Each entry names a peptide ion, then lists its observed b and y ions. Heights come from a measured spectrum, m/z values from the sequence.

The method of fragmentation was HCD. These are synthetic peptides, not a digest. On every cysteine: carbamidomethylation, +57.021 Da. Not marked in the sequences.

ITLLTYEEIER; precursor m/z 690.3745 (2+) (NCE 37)
175.1190 280 y(1)
215.1390 420 b(2)
304.1616 60 y(2)
328.2231 100 b(3)
417.2456 140 y(3)
441.3072 10 b(4)
546.2882 210 y(4)
675.3308 210 y(5)
838.3941 460 y(6)
939.4418 999 y(7)
1052.5259 569 y(8)
1165.6100 380 y(9)
1266.6576 150 y(10)

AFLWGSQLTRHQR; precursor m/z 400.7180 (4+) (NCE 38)
175.1190 999 y(1)
219.1128 220 b(2)
220.6219 40 y(3)^2
298.6724 40 y(4)^2
303.1775 150 y(2)
349.1963 130 y(5)^2
405.7383 240 y(6)^2
440.2365 290 y(3)
461.2531 240 y(11)^3
469.7676 110 y(7)^2
510.2759 30 y(12)^3
513.2836 160 y(8)^2
518.2762 30 b(4)
541.7943 699 y(9)^2
575.2977 70 b(5)
634.8340 330 y(10)^2
691.3760 20 y(11)^2

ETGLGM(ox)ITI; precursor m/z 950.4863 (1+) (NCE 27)
231.0975 21 b(2)
233.1496 42 y(2)
288.1190 104 b(3)
346.2336 125 y(3)
493.2690 166 y(4)
550.2905 166 y(5)
605.2599 999 b(6)
663.3746 104 y(6)
718.3440 812 b(7)
720.3961 291 y(7)
819.3917 291 b(8)
821.4437 62 y(8)

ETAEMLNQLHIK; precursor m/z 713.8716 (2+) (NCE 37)
147.1128 300 y(1)
231.0975 250 b(2)
260.1969 330 y(2)
302.1347 280 b(3)
397.2558 999 y(3)
431.1772 170 b(4)
433.2664 20 y(7)^2
498.7866 30 y(8)^2
510.3398 350 y(4)
562.2177 40 b(5)
563.3079 20 y(9)^2
638.3984 170 y(5)
752.4413 639 y(6)
789.3447 10 b(7)
865.5254 609 y(7)
917.4033 20 b(8)
996.5659 450 y(8)
1125.6085 190 y(9)
1196.6456 180 y(10)

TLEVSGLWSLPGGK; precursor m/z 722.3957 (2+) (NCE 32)
147.1128 40 y(1)
204.1343 30 y(2)
215.1390 460 b(2)
261.1557 50 y(3)
344.1816 340 b(3)
358.2085 999 y(4)
443.2500 50 b(4)
471.2926 130 y(5)
530.2820 10 b(5)
558.3246 150 y(6)
587.3035 10 b(6)
700.3876 20 b(7)
744.4039 240 y(7)
857.4880 50 y(8)
914.5094 170 y(9)
1001.5414 400 y(10)
1100.6099 160 y(11)
1229.6525 180 y(12)

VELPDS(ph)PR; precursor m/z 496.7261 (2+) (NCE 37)
175.1190 420 y(1)
229.1183 999 b(2)
272.1717 819 y(2)
326.1285 310 y(5)^2
554.1970 50 y(4)
554.2820 300 b(5)
651.2498 300 y(5)
764.3339 70 y(6)

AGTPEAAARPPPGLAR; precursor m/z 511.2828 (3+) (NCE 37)
129.0659 30 b(2)
175.1190 180 y(1)
230.1135 80 b(3)
246.1561 30 y(2)
305.6872 30 y(6)^2
354.2136 80 y(7)^2
416.2616 20 y(4)
432.2641 20 y(8)^2
467.7827 60 y(9)^2
503.3012 220 y(10)^2
513.3143 70 y(5)
538.8198 999 y(11)^2
603.3411 879 y(12)^2
610.3671 50 y(6)
643.8462 20 b(14)^2
651.8675 949 y(13)^2
702.3913 30 y(14)^2
707.4199 410 y(7)
730.9020 60 y(15)^2

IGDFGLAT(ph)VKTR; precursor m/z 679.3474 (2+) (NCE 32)
171.1128 260 b(2)
175.1190 599 y(1)
276.1666 210 y(2)
286.1397 999 b(3)
404.2616 470 y(3)
433.2082 80 b(4)
434.7362 80 y(7)^2
463.2470 140 y(8)^2
490.2296 400 b(5)
503.3300 310 y(4)
536.7812 140 y(9)^2
594.2946 160 y(10)^2
603.3137 70 b(6)
622.8054 220 y(11)^2
755.3811 230 y(6)
868.4652 90 y(7)
925.4866 430 y(8)
1072.5551 150 y(9)
1244.6035 130 y(11)

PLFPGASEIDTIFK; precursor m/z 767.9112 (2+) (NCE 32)
147.1128 40 y(1)
211.1441 999 b(2)
294.1812 100 y(2)
358.2125 220 b(3)
407.2653 20 y(3)
455.2653 20 b(4)
508.3130 80 y(4)
583.3239 10 b(6)
589.3086 320 y(11)^2
623.3399 60 y(5)
662.8428 160 y(12)^2
736.4240 40 y(6)
865.4666 30 y(7)
952.4986 70 y(8)
1023.5357 40 y(9)
1080.5571 120 y(10)
1177.6100 569 y(11)
1324.6783 80 y(12)
1437.7625 10 y(13)